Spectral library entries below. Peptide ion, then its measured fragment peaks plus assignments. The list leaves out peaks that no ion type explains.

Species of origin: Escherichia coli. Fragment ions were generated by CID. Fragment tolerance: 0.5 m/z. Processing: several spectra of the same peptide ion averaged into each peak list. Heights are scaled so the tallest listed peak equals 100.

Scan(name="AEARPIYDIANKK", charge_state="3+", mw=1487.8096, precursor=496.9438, masses=np.array([173.10, 201.10, 287.30, 344.80, 389.20, 401.30, 426.40, 428.20, 430.40, 458.90, 460.20, 461.20, 515.40, 573.30, 574.40, 609.40, 638.30, 639.30, 645.00, 688.30, 689.30, 709.70, 801.30, 802.40, 851.30, 916.30, 917.40]), heights=np.array([5, 8, 20, 7, 7, 10, 13, 3, 70, 10, 34, 9, 7, 13, 4, 6, 17, 7, 100, 16, 6, 14, 5, 3, 3, 22, 11]), annotation=["a2", "b2", "y5^2", "y6^2", "y3", "b7^2", "y7^2", "b4", "y11^3", "b8^2", "y4", "y4 isotope", "b9^2", "y5", "y5 isotope", "y10^2", "b6", "b6 isotope", "y11^2", "y6", "y6 isotope", "y12^2", "b7", "b7 isotope", "y7", "b8", "b8 isotope"])
ID confidence: 99%

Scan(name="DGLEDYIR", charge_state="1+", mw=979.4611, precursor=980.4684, masses=np.array([451.20, 452.30, 566.20, 567.30, 865.30, 866.30, 962.40, 963.40]), heights=np.array([19, 3, 10, 2, 100, 23, 12, 20]), annotation=["y3", "y3 isotope", "y4", "y4 isotope", "y7", "y7 isotope", "precursor-H2O", "precursor-NH3"])
ID confidence: 98%

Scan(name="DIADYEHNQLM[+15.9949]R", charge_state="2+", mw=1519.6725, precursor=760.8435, masses=np.array([407.90, 415.30, 553.80, 563.30, 578.30, 611.40, 646.90, 677.30, 678.30, 703.50, 814.40, 815.50, 844.40, 845.40, 943.50, 958.40, 1199.40, 1200.50, 1346.50]), heights=np.array([19, 15, 64, 22, 21, 40, 96, 79, 23, 99, 100, 31, 44, 14, 62, 18, 18, 11, 10]), annotation=["y6^2", "b4", "y8^2", "y4", "b5", "y9^2", "y10^2", "y5", "y5 isotope", "y11^2", "y6", "y6 isotope", "b7", "b7 isotope", "y7", "b8", "b10", "b10 isotope", "b11"])
ID confidence: 99%

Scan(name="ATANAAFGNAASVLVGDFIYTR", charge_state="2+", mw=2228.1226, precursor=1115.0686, masses=np.array([439.20, 552.10, 629.20, 699.30, 700.20, 814.30, 815.40, 871.30, 943.40, 953.20, 960.20, 970.30, 971.40, 1083.50, 1084.50, 1128.50, 1146.20, 1182.40, 1183.60, 1259.30, 1269.30, 1322.40, 1340.30, 1411.40, 1530.40, 1564.50]), heights=np.array([10, 6, 3, 20, 7, 10, 5, 100, 7, 4, 7, 31, 8, 77, 21, 3, 9, 10, 5, 6, 25, 4, 26, 6, 6, 3]), annotation=["y3", "y4", "b7-H2O", "y5", "y5 isotope", "y6", "y6 isotope", "y7", "b11-NH3", "y8-NH3", "b11", "y8", "y8 isotope", "y9", "y9 isotope", "b13-H2O", "b13", "y10", "y10 isotope", "b14", "y11", "y12-H2O", "y12 or b15-H2O", "y13", "b17", "y15-H2O"])
ID confidence: 99%